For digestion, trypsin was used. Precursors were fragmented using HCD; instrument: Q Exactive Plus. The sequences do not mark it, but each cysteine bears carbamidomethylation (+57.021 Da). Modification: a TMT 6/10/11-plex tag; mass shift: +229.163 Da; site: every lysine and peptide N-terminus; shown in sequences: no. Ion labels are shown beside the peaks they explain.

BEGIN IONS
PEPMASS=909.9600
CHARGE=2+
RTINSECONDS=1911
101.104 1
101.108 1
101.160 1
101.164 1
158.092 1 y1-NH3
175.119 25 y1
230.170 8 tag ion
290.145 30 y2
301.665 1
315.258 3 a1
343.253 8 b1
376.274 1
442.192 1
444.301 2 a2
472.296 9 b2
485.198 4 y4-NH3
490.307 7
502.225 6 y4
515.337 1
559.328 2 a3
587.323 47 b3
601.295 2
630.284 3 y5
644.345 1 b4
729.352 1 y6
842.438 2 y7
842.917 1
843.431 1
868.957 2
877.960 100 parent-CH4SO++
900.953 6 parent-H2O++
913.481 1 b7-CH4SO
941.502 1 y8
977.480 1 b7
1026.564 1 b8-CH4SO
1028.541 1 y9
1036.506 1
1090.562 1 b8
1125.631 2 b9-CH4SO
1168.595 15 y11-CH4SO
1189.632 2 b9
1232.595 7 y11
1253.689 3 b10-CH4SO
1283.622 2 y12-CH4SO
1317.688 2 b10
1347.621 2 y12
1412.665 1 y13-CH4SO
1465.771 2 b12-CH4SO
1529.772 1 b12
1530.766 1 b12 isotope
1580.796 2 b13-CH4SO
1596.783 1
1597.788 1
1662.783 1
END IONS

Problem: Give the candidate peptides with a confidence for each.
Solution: LEN[Deamidated]GM[Oxidation]SVLVQPDDR
Confidence in the match: confident, 99%